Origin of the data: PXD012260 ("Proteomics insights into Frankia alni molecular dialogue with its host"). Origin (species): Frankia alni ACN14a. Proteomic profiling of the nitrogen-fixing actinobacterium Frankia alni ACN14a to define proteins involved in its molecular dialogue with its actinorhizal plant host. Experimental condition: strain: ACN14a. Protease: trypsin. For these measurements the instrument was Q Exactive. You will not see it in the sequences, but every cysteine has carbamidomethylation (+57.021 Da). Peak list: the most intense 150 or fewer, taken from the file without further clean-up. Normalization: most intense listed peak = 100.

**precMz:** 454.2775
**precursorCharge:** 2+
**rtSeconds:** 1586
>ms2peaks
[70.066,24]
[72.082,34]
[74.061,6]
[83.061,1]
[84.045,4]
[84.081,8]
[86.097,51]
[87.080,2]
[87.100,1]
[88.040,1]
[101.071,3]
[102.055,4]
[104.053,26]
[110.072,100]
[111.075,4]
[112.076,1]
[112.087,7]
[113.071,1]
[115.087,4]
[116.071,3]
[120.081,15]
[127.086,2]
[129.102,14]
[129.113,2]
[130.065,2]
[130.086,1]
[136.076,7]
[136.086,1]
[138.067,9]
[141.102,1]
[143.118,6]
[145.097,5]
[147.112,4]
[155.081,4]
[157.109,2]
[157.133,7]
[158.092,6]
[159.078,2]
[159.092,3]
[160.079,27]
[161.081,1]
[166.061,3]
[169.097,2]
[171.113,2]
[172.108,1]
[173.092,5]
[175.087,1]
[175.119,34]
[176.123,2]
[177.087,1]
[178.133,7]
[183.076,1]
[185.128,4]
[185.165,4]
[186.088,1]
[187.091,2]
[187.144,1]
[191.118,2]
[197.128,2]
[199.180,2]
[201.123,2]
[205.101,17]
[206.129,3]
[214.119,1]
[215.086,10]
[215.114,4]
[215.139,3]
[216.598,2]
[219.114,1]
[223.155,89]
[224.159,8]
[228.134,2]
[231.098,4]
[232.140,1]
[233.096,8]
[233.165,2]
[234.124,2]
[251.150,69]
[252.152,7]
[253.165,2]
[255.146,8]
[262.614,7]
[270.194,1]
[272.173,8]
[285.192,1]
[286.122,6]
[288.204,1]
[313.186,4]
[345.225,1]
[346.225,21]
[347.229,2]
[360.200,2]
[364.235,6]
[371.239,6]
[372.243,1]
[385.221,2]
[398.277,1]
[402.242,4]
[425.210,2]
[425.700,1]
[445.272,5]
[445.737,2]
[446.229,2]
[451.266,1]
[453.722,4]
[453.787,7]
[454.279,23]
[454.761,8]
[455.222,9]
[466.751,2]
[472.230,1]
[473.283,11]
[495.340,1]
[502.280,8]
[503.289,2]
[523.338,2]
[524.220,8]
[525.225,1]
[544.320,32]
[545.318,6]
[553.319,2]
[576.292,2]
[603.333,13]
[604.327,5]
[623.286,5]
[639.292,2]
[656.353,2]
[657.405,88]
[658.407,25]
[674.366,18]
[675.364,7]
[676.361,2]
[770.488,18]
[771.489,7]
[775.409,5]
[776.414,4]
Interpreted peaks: 175.12: y1; 232.14: y2; 345.23: y3; 402.24: y4; 473.28: y5; 544.32: y6; 657.41: y7; 770.49: y8; 251.15: b2; 364.24: b3; 157.11: y1-H2O; 158.09: y1-NH3; 215.11: y2-NH3; 385.22: y4-NH3; 346.23: b3-H2O; 223.16: a2; 445.27: precursor-H2O++; 454.28: precursor++; 143.12: internal-GL-CO; 157.13: internal-LA-CO; 171.11: internal-GL; 185.13: internal-LA; 228.13: internal-GLG; 313.19: internal-LAAG; 86.10: immonium L/I; 110.07: immonium H; 112.09: immonium R-NH3; 129.11: immonium R; 87.10: immonium L/I iso1; 111.08: immonium H iso1; 176.12: y1 iso1; 224.16: a2 iso1; 252.15: b2 iso1; 347.23: b3-H2O iso1; 658.41: y7 iso1; 771.49: y8 iso1
Likeliest peptide: HLLAAGLGR (0.99)
PTMs: none
Molecular formula: C40H70N14O10
Theoretical neutral mass: 906.5399 Da
Error: +0.6 ppm
Explained intensity: 57%
Bond coverage: 8 of 8
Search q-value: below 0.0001
Protein: Short-chain-fatty-acid--CoA ligase (Acyl-CoA synthetase) (FadK-like) (FRAAL3361, Q0RKF3)
Protein positions: 480-488